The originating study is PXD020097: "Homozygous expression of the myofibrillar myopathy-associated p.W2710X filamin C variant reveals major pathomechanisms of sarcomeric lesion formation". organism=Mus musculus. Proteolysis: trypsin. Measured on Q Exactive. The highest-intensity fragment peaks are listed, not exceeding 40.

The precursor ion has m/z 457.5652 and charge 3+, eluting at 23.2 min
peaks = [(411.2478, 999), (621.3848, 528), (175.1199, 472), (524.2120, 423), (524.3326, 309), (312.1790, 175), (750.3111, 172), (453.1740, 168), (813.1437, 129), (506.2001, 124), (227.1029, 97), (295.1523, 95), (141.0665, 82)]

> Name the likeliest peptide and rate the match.
GEEHAPEPIVHR, high

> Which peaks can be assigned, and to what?
y1 (175.1199) | internal PE (227.1029) | y2-NH3 (295.1523) | y2 (312.1790) | y3 (411.2478) | b4 (453.1740) | b5-H2O (506.2001) | b5 (524.2120) | y4 (524.3326) | y5 (621.3848) | b7 (750.3111)